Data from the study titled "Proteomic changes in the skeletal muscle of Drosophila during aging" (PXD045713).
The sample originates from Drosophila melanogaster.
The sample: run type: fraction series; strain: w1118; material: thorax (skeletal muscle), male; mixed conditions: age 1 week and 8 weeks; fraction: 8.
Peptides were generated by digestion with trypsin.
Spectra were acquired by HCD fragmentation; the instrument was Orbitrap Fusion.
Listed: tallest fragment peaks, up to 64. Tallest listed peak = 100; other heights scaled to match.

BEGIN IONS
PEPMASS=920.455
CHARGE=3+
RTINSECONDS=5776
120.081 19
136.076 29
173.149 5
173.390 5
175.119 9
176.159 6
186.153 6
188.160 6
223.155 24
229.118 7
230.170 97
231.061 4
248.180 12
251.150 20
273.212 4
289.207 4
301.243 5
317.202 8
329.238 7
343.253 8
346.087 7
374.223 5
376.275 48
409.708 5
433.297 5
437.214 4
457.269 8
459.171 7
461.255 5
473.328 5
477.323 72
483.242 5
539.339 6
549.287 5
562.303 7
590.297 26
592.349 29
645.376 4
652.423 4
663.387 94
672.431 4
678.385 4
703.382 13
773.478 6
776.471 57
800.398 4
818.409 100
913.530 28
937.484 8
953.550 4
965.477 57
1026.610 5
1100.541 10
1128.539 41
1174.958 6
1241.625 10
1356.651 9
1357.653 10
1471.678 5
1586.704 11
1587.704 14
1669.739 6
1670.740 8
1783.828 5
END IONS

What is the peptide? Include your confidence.
(tmt)-SGSELDFYIDDDM(ox)IHIADTK(tmt) (99%)

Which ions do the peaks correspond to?
818.41 b6, 230.17 intact tag, 663.39 y4, 477.32 y2, 965.48 b7, 776.47 y5, 376.28 y1, 1128.54 b8, 136.08 Y immonium, 592.35 y3, 913.53 y6, 590.30 b4, 223.16 int IH-CO, 251.15 int IH, 120.08 F immonium, 1587.70 b12 M+1, 703.38 b5, 1586.70 b12, 1241.63 b9, 1357.65 b10 M+1, 1100.54 a8, 1356.65 b10, 457.27 y6++, 937.48 a7, 1670.74 b13-CH4SO M+1, 317.20 b1, 459.17 int IDDD, 562.30 a4, 346.09 int DDD, 229.12 int LD, 1669.74 b13-CH4SO, 461.26 b3, 1026.61 y7, 374.22 b2, 1471.68 b11, 289.21 a1, 645.38 y4-H2O, 437.21 int HIAD, 800.40 b6-H2O, 231.06 int DD

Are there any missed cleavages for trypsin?
It has none.